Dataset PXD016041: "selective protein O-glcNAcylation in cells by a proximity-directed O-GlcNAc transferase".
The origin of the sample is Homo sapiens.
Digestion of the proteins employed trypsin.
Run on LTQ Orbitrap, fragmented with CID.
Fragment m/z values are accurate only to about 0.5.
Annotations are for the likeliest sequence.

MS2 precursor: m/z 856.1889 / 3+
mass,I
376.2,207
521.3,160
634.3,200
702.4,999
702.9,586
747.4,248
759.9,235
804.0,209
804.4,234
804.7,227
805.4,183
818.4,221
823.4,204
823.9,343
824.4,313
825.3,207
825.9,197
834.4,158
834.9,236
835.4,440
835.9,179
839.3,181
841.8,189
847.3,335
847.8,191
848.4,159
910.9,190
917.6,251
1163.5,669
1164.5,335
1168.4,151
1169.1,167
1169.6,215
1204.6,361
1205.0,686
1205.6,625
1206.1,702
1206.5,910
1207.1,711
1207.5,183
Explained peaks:
ion	m/z
y1	376.2
b3	521.3
b4	634.3
y6²⁺	702.4
b5	747.4
y7²⁺	759.9
b6	818.4
y8²⁺	824.4
b11²⁺	825.9
y10²⁺	910.9
y4	917.6
b9	1163.5
b9 iso1	1164.5
Possible identities:
1. (tmt)-GFSLLATEDK(tmt)EALK(tmt)K(tmt): 0.99
Formula: C106[13C]16H204N22[15N]4O32
Error: -4.1 ppm
Bond coverage: 9 of 14
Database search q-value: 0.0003
Protein: Poly [ADP-ribose] polymerase 1 (PARP1, P09874)
Measured neutral mass: 2565.545 Da
Order taken from the database: G1-S3, K10-E11, A12-K14